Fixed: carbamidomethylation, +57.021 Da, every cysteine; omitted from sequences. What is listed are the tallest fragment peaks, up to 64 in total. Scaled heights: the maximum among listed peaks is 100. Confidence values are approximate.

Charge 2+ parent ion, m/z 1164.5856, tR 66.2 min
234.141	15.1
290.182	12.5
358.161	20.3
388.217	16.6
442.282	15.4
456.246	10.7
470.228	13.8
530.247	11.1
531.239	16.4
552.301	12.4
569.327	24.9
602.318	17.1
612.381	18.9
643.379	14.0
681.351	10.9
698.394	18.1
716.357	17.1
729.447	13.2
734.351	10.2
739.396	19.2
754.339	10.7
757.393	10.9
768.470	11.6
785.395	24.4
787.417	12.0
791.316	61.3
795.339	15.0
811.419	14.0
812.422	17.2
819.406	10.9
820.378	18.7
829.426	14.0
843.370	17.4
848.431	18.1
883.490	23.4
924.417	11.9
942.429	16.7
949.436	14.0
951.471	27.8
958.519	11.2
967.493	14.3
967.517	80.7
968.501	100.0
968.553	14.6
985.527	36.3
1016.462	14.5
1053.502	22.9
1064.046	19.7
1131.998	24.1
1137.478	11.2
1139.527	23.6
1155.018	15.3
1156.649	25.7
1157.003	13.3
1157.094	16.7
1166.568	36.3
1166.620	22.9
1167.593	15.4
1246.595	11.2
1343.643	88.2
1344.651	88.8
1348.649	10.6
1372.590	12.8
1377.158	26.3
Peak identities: 791.32 y6, 1246.60 y11, 1343.64 y12, 569.33 b5, 785.40 b7, 985.53 b9, 552.30 b5-NH3, 681.35 b6-NH3, 967.52 b9-H2O, 968.50 b9-NH3, 358.16 int VEE, 1344.65 y12 13C
Likeliest peptide: QLEVVESSIPSVGLVEENEDR, probability 90%
Mods: none
Calculated monoisotopic mass: 2327.1492 Da
Bond coverage: 5 of 20
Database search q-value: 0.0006
From protein: Nesprin-1 (SYNE1, Q8NF91)
Order taken from the database: Q1-V5, E6-S7, S8-I9, S11-V15, E16-R21

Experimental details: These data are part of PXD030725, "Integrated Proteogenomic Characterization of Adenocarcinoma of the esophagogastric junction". Derived from Homo sapiens. Experimental condition: material: esophagogastric junction tissue. The sample was digested using trypsin. Mass spectrometer: autoflex.